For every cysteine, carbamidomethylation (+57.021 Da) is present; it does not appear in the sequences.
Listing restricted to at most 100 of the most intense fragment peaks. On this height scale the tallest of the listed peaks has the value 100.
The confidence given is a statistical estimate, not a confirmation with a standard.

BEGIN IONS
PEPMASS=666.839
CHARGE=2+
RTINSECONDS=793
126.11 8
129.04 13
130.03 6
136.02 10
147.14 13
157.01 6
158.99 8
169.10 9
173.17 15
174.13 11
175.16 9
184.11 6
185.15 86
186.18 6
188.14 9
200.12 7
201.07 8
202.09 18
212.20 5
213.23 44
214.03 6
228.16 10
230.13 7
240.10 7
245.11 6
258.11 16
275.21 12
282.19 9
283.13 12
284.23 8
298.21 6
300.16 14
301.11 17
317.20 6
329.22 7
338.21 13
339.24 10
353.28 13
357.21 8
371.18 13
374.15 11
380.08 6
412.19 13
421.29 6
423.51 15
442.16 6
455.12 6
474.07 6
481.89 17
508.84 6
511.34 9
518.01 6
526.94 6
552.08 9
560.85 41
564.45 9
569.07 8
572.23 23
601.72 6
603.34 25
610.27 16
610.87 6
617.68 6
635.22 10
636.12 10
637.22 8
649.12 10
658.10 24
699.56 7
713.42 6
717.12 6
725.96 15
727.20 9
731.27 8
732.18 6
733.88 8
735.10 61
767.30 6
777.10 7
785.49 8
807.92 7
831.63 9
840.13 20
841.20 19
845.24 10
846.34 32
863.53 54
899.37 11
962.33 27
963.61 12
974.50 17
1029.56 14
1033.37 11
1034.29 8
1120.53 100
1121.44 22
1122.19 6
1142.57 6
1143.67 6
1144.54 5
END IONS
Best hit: IVSAVQYCHQK 99%
Chemical formula: C58H93N17O17S | Intensity explained: 51% | Precursor neutral mass: 1331.663 Da | Termini: one end was not made by the enzyme
Fragment ions: 147.14 is y1; 275.21 is y2; 412.19 is y3; 572.23 is y4; 735.10 is y5; 863.53 is y6; 962.33 is y7; 481.89 is y7(2+); 1033.37 is y8; 1120.53 is y9; 560.85 is y9(2+); 610.27 is y10(2+); 213.23 is b2; 300.16 is b3; 371.18 is b4; 129.04 is y1-H2O; 258.11 is y2-NH3; 846.34 is y6-NH3; 282.19 is b3-H2O; 353.28 is b4-H2O; 185.15 is a2; 658.10 is prec-H2O(2+); 136.02 is Y immonium; 1034.29 is y8+i; 1121.44 is y9+i

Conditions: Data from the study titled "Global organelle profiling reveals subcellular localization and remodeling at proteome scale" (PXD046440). Species in the dataset: Homo sapiens and Human coronavirus OC43. Experimental condition: strain: HEK293; material: cells. The protein sample was treated with trypsin for digestion. Instrument: Orbitrap Fusion Lumos; fragmentation: HCD. Fragment tolerance: 0.5 m/z.